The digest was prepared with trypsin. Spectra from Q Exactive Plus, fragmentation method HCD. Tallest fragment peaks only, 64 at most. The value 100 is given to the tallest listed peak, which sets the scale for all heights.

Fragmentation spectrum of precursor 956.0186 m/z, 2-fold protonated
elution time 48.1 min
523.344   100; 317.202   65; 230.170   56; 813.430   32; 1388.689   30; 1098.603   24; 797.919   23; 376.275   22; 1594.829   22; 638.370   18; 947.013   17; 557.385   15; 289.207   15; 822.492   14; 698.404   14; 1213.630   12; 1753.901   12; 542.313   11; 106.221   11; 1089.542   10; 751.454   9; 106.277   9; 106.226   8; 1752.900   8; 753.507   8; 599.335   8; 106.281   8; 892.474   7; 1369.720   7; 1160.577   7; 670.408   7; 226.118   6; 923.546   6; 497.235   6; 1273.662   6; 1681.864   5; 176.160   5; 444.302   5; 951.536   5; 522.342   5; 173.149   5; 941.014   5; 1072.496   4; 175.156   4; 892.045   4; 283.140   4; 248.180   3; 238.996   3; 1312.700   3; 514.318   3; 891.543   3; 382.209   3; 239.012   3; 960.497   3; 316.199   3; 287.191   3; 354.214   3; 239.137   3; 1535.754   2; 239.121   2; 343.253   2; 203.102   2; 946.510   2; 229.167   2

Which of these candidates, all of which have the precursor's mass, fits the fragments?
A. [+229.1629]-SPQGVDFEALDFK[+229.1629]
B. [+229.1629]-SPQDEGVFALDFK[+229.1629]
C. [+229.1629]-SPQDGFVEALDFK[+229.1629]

A, sequence [+229.1629]-SPQGVDFEALDFK[+229.1629]. The b and y ions that match come to 23 for A, 15 for B and 18 for C.

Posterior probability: 0.99
Ions assigned:
226.118,int(PQ)
230.170,tag ion
283.140,int(PQG)
289.207,a1
317.202,b1
376.275,y1
382.209,int(PQGV)
497.235,int(PQGVD)
514.318,a3
523.344,y2
542.313,b3
599.335,b4
638.370,y3
670.408,a5
698.404,b5
751.454,y4
797.919,y12^2
813.430,b6
822.492,y5
947.013,prec-H2O^2
951.536,y6
960.497,b7
1089.542,b8
1098.603,y7
1160.577,b9
1213.630,y8
1273.662,b10
1312.700,y9
1369.720,y10
1388.689,b11
1535.754,b12
1594.829,y12